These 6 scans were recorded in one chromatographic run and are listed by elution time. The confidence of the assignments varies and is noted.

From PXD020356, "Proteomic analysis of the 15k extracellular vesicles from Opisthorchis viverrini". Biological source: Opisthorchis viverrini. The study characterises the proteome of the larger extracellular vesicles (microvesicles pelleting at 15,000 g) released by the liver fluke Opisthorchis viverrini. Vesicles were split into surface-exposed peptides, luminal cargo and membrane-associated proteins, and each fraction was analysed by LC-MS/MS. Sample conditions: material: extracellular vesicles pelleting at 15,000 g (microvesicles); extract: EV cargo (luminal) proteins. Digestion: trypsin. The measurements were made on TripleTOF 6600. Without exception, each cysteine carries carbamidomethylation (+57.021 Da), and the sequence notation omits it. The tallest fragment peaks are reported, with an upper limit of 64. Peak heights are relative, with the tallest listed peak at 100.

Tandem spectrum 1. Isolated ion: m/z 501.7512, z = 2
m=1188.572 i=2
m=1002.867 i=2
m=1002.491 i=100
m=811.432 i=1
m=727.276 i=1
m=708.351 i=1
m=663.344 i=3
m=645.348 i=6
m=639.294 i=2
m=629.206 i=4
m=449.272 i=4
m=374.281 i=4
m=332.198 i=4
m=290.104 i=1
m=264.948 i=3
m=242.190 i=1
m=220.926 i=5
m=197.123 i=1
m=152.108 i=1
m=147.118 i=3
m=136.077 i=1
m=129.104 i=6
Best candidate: not identified

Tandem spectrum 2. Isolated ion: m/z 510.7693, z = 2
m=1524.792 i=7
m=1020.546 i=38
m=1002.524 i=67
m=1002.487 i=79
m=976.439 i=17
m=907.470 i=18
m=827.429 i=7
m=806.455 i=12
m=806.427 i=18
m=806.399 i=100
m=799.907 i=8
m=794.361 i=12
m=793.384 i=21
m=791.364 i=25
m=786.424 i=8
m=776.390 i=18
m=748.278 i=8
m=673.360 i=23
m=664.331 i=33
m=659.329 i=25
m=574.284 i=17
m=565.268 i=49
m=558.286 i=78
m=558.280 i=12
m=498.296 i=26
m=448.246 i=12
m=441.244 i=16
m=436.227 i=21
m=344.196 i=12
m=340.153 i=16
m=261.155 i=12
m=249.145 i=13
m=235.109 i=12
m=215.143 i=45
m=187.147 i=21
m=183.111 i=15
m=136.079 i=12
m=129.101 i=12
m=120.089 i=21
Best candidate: LTFTPAENK
Reliability: 0.95
Error: -4.6 ppm; Share of listed intensity explained: 29%; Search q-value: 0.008
Fragment annotation: 129.101 y1-H2O, 187.147 a2, 261.155 y2, 344.196 b3-H2O, 558.286 y5, 659.329 y6, 806.399 y7, 907.470 y8

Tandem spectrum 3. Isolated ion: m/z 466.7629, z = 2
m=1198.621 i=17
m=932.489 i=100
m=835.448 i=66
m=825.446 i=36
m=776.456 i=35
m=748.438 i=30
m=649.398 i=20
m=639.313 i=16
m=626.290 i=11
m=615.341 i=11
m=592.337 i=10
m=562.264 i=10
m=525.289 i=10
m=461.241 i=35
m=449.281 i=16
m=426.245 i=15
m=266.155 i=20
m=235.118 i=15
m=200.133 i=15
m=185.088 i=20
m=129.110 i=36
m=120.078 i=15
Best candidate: no reliable match

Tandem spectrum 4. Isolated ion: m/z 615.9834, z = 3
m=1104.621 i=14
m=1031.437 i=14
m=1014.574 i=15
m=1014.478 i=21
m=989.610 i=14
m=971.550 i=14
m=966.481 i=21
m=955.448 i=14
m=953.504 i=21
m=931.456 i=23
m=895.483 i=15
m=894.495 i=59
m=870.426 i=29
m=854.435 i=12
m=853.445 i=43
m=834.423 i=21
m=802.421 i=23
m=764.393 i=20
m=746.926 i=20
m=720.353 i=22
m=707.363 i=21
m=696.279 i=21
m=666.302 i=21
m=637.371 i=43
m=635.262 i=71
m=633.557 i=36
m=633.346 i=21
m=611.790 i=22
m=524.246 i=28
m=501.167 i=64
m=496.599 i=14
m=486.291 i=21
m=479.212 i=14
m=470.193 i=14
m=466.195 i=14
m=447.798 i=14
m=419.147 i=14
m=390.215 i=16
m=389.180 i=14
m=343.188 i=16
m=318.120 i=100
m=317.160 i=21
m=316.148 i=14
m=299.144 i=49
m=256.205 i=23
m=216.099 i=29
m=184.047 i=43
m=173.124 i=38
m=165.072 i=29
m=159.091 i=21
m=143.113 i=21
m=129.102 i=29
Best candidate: not identified

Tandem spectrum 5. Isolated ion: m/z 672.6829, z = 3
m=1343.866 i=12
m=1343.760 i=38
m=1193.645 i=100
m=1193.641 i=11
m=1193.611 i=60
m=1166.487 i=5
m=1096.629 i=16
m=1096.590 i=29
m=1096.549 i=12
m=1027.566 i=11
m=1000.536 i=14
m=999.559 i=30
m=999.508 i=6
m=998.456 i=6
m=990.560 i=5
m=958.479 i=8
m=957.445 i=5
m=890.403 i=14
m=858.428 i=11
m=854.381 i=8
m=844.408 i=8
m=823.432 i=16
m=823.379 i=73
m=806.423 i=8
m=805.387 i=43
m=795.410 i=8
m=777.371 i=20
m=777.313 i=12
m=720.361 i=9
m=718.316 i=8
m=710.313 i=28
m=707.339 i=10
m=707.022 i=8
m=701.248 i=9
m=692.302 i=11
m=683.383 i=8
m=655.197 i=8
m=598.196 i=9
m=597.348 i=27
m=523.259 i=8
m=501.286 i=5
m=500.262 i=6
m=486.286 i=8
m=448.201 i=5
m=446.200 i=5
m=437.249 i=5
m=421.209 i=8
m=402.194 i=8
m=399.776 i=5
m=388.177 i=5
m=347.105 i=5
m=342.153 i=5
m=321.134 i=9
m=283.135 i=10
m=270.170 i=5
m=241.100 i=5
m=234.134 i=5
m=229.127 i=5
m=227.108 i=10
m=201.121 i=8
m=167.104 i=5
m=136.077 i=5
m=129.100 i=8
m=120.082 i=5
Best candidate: LHQEDSIPPPEVVESALR
Reliability: 0.30
Fragment annotation: 421.209 PPPE internal, 692.302 b6-H2O, 710.313 b6, 777.371 b14-NH3++, 805.387 b7-H2O, 823.379 b7, 999.508 b9-H2O, 999.559 y9, 1096.549 b10-H2O, 1096.590 y10, 1193.645 y11

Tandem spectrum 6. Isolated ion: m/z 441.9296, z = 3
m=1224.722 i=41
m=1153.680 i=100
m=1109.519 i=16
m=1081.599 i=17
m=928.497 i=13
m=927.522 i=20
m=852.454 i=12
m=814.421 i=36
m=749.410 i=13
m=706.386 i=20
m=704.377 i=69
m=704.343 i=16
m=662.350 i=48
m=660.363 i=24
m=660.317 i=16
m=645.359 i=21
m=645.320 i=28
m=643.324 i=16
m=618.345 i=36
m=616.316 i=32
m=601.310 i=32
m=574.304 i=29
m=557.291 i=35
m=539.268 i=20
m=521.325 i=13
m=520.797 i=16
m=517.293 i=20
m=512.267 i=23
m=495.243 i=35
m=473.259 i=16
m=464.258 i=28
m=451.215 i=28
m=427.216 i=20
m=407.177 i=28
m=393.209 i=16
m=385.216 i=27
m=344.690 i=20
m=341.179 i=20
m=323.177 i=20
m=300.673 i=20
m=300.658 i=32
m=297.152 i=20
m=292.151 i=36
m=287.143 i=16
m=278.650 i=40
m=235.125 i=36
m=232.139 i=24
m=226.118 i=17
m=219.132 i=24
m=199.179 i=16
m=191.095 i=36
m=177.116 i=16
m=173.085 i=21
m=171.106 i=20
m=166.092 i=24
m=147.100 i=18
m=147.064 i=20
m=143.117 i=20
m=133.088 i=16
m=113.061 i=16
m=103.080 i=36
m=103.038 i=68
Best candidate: unassigned